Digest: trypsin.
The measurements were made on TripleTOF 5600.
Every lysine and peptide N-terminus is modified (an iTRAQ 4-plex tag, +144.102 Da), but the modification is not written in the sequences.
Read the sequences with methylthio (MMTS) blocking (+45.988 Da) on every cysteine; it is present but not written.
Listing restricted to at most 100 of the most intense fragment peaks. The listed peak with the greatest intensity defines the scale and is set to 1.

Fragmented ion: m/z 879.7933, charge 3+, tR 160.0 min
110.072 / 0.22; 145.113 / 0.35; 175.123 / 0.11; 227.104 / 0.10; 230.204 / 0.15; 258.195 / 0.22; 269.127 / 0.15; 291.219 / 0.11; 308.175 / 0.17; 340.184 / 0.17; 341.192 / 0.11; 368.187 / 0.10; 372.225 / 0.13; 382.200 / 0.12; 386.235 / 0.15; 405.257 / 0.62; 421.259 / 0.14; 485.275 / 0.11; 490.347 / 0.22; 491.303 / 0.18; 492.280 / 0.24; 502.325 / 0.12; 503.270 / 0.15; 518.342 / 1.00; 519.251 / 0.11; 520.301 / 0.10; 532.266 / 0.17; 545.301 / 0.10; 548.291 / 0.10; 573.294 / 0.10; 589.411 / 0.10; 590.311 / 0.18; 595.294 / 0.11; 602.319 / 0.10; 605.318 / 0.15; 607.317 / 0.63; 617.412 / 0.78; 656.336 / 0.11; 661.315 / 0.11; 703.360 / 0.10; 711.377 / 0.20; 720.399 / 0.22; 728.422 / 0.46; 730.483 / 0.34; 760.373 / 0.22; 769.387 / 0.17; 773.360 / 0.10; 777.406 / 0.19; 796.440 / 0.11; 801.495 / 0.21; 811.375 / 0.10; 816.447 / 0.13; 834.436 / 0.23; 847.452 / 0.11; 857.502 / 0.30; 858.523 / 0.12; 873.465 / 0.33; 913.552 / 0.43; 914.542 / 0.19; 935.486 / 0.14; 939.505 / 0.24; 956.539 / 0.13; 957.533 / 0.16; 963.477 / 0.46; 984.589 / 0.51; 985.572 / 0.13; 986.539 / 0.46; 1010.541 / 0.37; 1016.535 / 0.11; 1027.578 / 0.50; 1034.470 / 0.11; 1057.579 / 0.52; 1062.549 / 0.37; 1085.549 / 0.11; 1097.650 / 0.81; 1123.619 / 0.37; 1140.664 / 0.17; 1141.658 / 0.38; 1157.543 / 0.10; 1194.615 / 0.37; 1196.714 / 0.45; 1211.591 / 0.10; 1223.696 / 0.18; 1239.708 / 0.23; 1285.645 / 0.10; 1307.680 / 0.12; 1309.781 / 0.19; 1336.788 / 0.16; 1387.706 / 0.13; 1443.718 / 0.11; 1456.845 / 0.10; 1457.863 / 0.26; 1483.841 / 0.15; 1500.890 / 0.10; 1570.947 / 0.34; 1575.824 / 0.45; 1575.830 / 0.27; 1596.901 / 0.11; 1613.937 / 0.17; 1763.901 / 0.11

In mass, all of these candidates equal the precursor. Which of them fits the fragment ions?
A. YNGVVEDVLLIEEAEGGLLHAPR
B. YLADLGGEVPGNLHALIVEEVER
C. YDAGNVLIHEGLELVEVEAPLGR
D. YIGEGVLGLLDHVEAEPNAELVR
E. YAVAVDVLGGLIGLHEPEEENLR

Best fit: B

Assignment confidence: 0.99
Interpreted peaks:
607.317,b4
1057.579,y9
963.477,b8
986.539,y8
1062.549,b9
1194.615,y10
873.465,y7
1575.830,y14
492.280,b3
939.505,b17^2+
834.436,b7
760.373,y6
110.072,imm H
720.399,b5
711.377,y12^2+
777.406,b6
308.175,b1
532.266,y4
935.486,a8
421.259,b2
1443.718,b13
661.315,y5
368.187,int(VPGN)